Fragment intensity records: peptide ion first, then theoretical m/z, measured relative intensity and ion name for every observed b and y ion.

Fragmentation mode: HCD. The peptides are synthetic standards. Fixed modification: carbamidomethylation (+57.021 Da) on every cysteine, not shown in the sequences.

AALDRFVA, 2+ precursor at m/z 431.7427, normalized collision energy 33
143.08	23	b2
256.17	3	b3
371.19	2	b4
492.29	72	y4
607.32	100	y5
720.40	51	y6
791.44	10	y7

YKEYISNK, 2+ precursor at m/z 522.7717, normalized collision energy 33
147.11	32	y1
261.16	24	y2
292.17	26	b2
348.19	52	y3
421.21	21	b3
441.24	36	y7^2
461.27	21	y4
584.27	5	b4
624.34	38	y5
697.36	5	b5
753.38	100	y6
784.39	2	b6
881.47	19	y7
898.43	4	b7

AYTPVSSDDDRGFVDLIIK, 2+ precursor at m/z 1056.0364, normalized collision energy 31
147.11	53	y1
235.11	68	b2
260.20	88	y2
336.16	47	b3
373.28	24	y3
433.21	6	b4
486.36	34	y4
532.28	8	b5
601.39	10	y5
790.40	7	y14^2
813.36	22	b15^2
869.90	18	b16^2
888.46	100	y16^2
938.99	40	y17^2
1060.65	7	y9
1175.68	11	y10
1207.52	11	b11
1492.76	13	y13
1510.68	10	b14
1579.80	24	y14
1625.71	49	b15
1738.79	20	b16
1775.92	31	y16
1851.88	32	b17

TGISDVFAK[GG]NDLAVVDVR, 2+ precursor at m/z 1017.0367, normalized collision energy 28
175.12	24	y1
272.16	10	b3
274.19	91	y2
359.19	7	b4
389.21	55	y3
474.22	33	b5
488.28	57	y4
573.29	32	b6
574.29	7	b10^2
587.35	44	y5
658.39	39	y6
720.36	18	b7
730.90	12	y12^2
771.47	33	y7
773.40	12	b14^2
780.43	14	y13^2
791.39	19	b8
837.94	7	y14^2
881.46	22	y15^2
886.50	32	y8
1000.54	90	y9
1033.53	27	b9
1147.57	8	b10
1242.68	68	y10
1262.60	8	b11
1313.72	100	y11
1375.69	9	b12
1446.72	9	b13
1460.79	88	y12
1545.79	11	b14
1559.85	12	y13
1644.86	10	b15
1674.88	9	y14
1761.91	7	y15

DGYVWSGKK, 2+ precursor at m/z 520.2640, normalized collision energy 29
147.11	8	y1
173.06	6	b2
275.21	3	y2
303.17	1	y5^2
332.23	8	y3
336.12	60	b3
352.71	5	y6^2
419.26	26	y4
434.24	17	y7^2
435.19	10	b4
462.75	27	y8^2
605.34	100	y5
621.27	3	b5
704.41	75	y6
867.47	10	y7
924.49	2	y8

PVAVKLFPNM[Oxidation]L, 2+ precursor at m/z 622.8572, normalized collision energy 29
132.10	3	y1
197.13	77	b2
268.17	51	b3
279.14	26	y2
367.23	27	b4
378.24	1	b7^2
393.18	9	y3
483.79	17	b9^2
490.23	100	y4
495.33	9	b5
557.31	25	b10^2
608.41	22	b6
637.30	28	y5
750.39	5	y6
755.48	52	b7
852.53	3	b8
878.48	20	y7
966.58	17	b9
977.55	18	y8
1048.59	89	y9
1147.65	16	y10

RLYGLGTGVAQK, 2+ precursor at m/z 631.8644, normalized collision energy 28
147.11	33	y1
270.19	3	b2
275.17	25	y2
346.21	39	y3
381.22	2	b7^2
409.73	8	b8^2
433.26	4	b3
445.28	9	y4
459.26	14	b9^2
490.28	3	b4
494.78	7	b10^2
502.30	7	y5
603.36	17	b5
660.38	15	b6
761.43	12	b7
818.45	56	b8
830.47	4	y9
917.52	76	b9
988.56	100	b10
993.54	4	y10
1106.62	4	y11
1116.62	56	b11

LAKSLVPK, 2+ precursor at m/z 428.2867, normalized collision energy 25
147.11	12	y1
185.13	25	b2
244.17	100	y2
313.22	4	b3
336.23	51	y6^2
343.23	6	y3
371.74	41	y7^2
400.26	5	b4
456.32	4	y4
513.34	8	b5
543.35	37	y5
612.41	57	b6
671.45	60	y6
709.46	5	b7
742.48	35	y7